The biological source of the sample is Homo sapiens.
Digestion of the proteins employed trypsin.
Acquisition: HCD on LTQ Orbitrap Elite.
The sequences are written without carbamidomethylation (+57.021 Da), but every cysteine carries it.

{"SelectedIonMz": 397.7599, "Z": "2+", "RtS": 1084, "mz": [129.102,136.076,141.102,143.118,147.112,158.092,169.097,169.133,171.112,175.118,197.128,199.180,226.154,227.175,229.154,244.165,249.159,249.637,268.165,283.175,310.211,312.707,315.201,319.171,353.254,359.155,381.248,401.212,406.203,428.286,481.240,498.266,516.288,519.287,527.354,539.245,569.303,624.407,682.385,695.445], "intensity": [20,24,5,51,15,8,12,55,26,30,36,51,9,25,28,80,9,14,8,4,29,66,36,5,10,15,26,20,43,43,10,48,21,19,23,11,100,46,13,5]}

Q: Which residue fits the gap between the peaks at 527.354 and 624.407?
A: The gap comes to 97.053. The residue that fits is proline (P), residue mass 97.053.

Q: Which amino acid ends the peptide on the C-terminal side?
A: K, lysine.

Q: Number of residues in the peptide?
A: The peptide has 8 residues.

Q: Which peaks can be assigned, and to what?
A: 147.112 is y1 +K, 244.165 is y2 +P, 315.201 is y3 +A, 428.286 is y4 +I, 527.354 is y5 +V, 624.407 is y6 +P, 312.707 is y6²⁺, 695.445 is y7 +A, 171.112 is b2 +VA, 268.165 is b3 +P, 129.102 is y1-H2O, 226.154 is y2-H2O, 143.118 is a2, 310.211 is int PVI, 381.248 is int APVI

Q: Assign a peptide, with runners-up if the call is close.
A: VAPVIAPK
Match confidence: 0.99
Alternatives: none in contention
Looks chimeric with: IIAPPER (2+, m/z 398.24): 175.118 is y1, 227.175 is b2, 401.212 is y3, 498.266 is y4, 569.303 is y5, 682.385 is y6